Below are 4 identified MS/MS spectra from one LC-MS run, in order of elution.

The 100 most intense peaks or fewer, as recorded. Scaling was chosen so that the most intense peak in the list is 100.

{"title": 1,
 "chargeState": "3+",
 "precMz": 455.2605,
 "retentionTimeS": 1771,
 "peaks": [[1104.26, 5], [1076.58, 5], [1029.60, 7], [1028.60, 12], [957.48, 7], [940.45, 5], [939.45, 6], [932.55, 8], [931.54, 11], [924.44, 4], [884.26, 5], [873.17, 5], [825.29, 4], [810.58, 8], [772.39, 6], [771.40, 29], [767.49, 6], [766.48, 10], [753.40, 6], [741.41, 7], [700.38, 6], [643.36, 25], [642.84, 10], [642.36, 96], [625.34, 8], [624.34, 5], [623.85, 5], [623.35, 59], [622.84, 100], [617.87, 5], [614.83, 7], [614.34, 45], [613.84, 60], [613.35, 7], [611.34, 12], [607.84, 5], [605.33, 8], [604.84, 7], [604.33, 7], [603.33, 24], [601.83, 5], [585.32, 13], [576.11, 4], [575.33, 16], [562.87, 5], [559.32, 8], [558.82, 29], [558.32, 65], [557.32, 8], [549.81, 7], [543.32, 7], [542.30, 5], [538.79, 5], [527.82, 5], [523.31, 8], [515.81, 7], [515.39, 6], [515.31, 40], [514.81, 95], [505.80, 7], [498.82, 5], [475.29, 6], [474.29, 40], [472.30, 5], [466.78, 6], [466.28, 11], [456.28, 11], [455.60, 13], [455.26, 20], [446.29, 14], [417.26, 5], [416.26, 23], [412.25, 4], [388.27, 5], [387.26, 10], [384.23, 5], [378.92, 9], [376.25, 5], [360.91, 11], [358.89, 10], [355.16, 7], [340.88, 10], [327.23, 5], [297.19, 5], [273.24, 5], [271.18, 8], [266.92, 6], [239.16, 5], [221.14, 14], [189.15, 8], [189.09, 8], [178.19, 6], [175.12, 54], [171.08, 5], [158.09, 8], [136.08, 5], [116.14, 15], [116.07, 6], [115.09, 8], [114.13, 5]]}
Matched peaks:
175.12,y1 +R
416.26,y3 +QL
642.36,y5 +PE
771.40,y6 +E
931.54,y7 +K(+32.06)
466.28,y7 2+
1028.60,y8 +P
514.81,y8 2+
558.32,y9 2+ +S
622.84,y10 2+ +E
297.19,b5 2+
538.79,b9 2+
158.09,y1-NH3
271.18,y2-NH3
625.34,y5-NH3
505.80,y8-H2O 2+
549.81,y9-NH3 2+
613.84,y10-H2O 2+
221.14,a2
455.26,precursor 3+
355.16,internal PEQ
387.26,internal PK(+32.06)E
474.29,internal ESPK(+32.06)
613.35,internal PK(+32.06)EPE
741.41,internal PK(+32.06)EPEQ
417.26,y3 M+1
455.60,precursor 3+ M+1
475.29,internal ESPK(+32.06) M+1
515.31,y8 2+ M+1
515.81,y8 2+ M+2
558.82,y9 2+ M+1
614.34,y10-H2O 2+ M+1
623.35,y10 2+ M+1
623.85,y10 2+ M+2
643.36,y5 M+1
932.55,y7 M+1
1029.60,y8 M+1
Top hit: (+32.06)-SESPK(+32.06)EPEQLR
Posterior probability: 0.90
PTMs: a deuterated dimethyl label on the N-terminus and a deuterated dimethyl label on K5 | Calculated monoisotopic mass: 1362.7595 Da | Precursor error: +0.2 ppm | Cleavages seen: 9 of 10 | Precursor neutral mass: 1362.760 Da | Order not fixed by the main ion series: P7-E8

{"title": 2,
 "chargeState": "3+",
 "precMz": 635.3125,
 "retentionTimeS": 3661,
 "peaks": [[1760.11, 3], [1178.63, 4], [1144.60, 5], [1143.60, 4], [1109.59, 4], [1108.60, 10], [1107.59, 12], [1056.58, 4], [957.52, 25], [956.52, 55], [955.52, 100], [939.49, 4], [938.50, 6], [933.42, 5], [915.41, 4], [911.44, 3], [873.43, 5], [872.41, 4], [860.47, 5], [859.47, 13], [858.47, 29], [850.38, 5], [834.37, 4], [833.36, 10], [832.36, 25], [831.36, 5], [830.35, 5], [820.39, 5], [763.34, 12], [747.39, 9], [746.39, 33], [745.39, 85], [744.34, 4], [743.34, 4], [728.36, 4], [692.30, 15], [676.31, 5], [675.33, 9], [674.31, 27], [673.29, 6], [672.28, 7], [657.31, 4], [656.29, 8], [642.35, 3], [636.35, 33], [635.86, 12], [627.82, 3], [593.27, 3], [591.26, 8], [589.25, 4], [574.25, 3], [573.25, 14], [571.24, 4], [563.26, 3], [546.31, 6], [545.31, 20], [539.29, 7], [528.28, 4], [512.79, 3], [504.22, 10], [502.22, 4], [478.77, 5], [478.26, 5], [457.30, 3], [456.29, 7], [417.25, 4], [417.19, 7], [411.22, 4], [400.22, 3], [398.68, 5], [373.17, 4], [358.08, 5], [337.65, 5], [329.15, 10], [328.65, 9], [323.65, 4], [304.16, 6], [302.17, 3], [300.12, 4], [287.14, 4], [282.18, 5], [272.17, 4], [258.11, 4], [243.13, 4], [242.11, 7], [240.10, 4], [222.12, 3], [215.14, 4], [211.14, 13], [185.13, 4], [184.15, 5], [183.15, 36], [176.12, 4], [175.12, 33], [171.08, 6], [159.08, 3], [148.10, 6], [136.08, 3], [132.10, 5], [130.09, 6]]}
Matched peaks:
175.12,y1 +R
304.16,y2 +E
417.25,y3 +I
545.31,y4 +Q
745.39,y6 +AE
858.47,y7 +I
955.52,y8 +P
478.26,y8 2+
1056.58,y9 +T
1143.60,y10 +S
502.22,b5
589.25,b6 +S
287.14,y2-NH3
400.22,y3-NH3
528.28,y4-NH3
728.36,y6-NH3
938.50,y8-NH3
571.24,b6-H2O
672.28,b7-H2O
830.35,b9-H2O
185.13,a2
159.08,internal AS
183.15,internal PI-CO
211.14,internal PI
240.10,internal EQ-H2O
243.13,internal IE
258.11,internal EQ
282.18,internal PIA
300.12,internal PSD
329.15,internal AEQ
539.29,internal PIAEQ
176.12,y1 M+1
184.15,internal PI-CO M+1
478.77,y8 2+ M+1
546.31,y4 M+1
746.39,y6 M+1
747.39,y6 M+2
859.47,y7 M+1
860.47,y7 M+2
956.52,y8 M+1
957.52,y8 M+2
1144.60,y10 M+1
Top hit: (+28.03)-SPSDSSTASTPIAEQIER
Posterior probability: 0.90
PTMs: dimethylation on the N-terminus | Calculated monoisotopic mass: 1902.9171 Da | Precursor error: -0.7 ppm | Cleavages seen: 11 of 17 | Precursor neutral mass: 1902.916 Da | Order not fixed by the main ion series: S1-S5, T7-A8, A13-E14

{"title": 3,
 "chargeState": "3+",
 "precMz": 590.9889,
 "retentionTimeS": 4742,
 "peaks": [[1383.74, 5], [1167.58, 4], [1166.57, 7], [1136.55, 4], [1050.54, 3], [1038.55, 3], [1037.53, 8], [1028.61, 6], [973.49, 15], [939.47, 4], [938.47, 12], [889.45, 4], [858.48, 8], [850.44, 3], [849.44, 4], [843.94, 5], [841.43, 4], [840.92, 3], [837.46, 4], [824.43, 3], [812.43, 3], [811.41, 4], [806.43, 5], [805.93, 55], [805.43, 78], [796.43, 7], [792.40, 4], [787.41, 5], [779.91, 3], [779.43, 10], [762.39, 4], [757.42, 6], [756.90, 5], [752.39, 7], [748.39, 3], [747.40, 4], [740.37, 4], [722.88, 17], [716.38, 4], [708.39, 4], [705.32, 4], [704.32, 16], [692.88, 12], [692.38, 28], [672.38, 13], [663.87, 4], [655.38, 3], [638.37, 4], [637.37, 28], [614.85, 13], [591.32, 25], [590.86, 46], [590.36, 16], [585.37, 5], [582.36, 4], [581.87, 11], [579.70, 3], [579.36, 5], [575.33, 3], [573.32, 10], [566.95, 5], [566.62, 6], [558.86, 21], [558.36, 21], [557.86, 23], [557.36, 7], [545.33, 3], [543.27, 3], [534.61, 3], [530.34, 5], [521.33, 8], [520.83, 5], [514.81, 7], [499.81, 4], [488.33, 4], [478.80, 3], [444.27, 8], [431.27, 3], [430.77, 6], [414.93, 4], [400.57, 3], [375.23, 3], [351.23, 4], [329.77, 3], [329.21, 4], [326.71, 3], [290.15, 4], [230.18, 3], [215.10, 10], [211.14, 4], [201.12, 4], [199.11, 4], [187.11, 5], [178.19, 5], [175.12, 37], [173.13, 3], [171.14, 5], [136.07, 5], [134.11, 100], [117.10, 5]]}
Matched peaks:
175.12,y1 +R
375.23,y3 +TV
637.37,y5 +YV
752.39,y6 +D
938.47,y7 +W
1037.53,y8 +V
1166.57,y9 +E
663.87,y10 2+ +K(+32.06)
1383.74,y11 +G
692.38,y11 2+
756.90,y12 2+ +E
805.43,y13 2+ +P
748.39,y12-NH3 2+
796.43,y13-H2O 2+
740.37,b12-H2O 2+
134.11,a1
173.13,internal VT-CO
201.12,internal VT
444.27,internal PEGK(+32.06)
672.38,internal PEGK(+32.06)EV
136.07,imm. Y
638.37,y5 M+1
692.88,y11 2+ M+1
805.93,y13 2+ M+1
806.43,y13 2+ M+2
939.47,y7 M+1
1167.58,y9 M+1
Top hit: (+32.06)-EPEGK(+32.06)EVWDYVTVR
Posterior probability: 0.90
PTMs: a deuterated dimethyl label on the N-terminus and a deuterated dimethyl label on K5 | Calculated monoisotopic mass: 1769.9440 Da | Precursor error: +0.5 ppm | Cleavages seen: 11 of 13 | Precursor neutral mass: 1769.945 Da | Order not fixed by the main ion series: Y10-V11, T12-V13

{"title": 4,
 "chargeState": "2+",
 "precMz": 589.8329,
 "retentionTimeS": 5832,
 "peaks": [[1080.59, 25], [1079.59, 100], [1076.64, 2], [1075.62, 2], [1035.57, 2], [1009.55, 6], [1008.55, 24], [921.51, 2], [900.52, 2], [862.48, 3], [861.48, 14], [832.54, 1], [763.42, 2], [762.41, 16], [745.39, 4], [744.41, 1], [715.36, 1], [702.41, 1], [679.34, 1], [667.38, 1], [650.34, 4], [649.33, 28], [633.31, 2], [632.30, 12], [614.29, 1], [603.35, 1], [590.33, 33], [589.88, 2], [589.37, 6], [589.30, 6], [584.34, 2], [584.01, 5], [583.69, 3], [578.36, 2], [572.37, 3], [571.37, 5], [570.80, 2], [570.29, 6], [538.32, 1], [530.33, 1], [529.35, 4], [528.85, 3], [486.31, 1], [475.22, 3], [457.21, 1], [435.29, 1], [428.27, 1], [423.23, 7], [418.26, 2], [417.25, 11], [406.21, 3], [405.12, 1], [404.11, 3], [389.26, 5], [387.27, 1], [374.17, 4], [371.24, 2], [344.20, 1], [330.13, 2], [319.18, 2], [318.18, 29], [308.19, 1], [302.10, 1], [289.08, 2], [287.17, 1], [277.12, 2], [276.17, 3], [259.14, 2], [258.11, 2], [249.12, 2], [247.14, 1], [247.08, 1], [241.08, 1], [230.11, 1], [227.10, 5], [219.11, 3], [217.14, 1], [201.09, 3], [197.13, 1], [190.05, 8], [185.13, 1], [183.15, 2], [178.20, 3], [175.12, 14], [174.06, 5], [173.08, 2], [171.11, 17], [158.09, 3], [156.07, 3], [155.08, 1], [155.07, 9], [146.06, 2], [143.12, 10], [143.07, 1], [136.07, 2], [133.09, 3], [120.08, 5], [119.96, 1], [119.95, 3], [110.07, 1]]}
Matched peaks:
175.12,y1 +R
276.17,y2 +T
423.23,y3 +F
649.33,y5 +PE
762.41,y6 +L
861.48,y7 +V
1008.55,y8 +F
1079.59,y9 +A
171.11,b2 +(+28.03)-AA
318.18,b3 +F
417.25,b4 +V
158.09,y1-NH3
259.14,y2-NH3
406.21,y3-NH3
632.30,y5-NH3
744.41,y6-H2O
745.39,y6-NH3
143.12,a2
389.26,a4
219.11,internal AF
227.10,internal PE
247.14,internal FV
249.12,internal FT
277.12,internal EF
475.22,internal PEFT
120.08,imm. F
319.18,b3 M+1
418.26,b4 M+1
633.31,y5-NH3 M+1
650.34,y5 M+1
763.42,y6 M+1
862.48,y7 M+1
1009.55,y8 M+1
1080.59,y9 M+1
Top hit: (+28.03)-AAFVLPEFTR
Posterior probability: 0.90
PTMs: dimethylation on the N-terminus | Calculated monoisotopic mass: 1177.6495 Da | Precursor error: +1.4 ppm | Cleavages seen: 8 of 9 | Precursor neutral mass: 1177.651 Da | Order not fixed by the main ion series: P6-E7

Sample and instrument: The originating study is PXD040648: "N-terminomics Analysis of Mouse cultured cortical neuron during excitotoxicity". The analysed material came from Mus musculus. Experimental condition: strain: C57BL/6; material: primary cortical neurons (embryonic, 7 days in vitro); medium: neurobasal medium with B27; extract: N-terminal peptide enrichment (TAILS); fraction: fraction 1. The peptides result from digestion with trypsin. How were the spectra acquired? On LTQ Orbitrap, using HCD.